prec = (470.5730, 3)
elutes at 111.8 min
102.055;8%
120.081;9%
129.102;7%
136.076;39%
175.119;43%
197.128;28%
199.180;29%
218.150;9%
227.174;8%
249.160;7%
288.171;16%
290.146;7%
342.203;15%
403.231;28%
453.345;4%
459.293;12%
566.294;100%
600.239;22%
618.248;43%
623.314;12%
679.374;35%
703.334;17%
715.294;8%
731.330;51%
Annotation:
- 175.119: y1
- 290.146: y2
- 403.231: y3
- 566.294: y4
- 679.374: y5
- 618.248: b6
- 731.330: b7
- 600.239: b6-H2O
- 703.334: a7
- 199.180: internal LI-CO
- 227.174: internal LI
- 136.076: immonium Y
Likeliest peptide: RDDGSSLIYIDR [99%]
Mods: none
Precursor error: +1.8 ppm
Matched intensity: 76%
Bonds covered: 6 of 11
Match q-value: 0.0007
Taxon: Pseudomonas putida
Order taken from the database: R1-S6

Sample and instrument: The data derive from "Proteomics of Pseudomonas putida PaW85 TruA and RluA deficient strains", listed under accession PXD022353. In terms of species, the sample is from Pseudomonas putida KT2440. The sample: strain: PaW85 (KT2440 isogenic); material: whole cells; genotype: truA deletion; medium: M9 glucose + casamino acids; time: mid-log phase. Peptides were generated by digestion with trypsin. Which instrument? LTQ Orbitrap XL.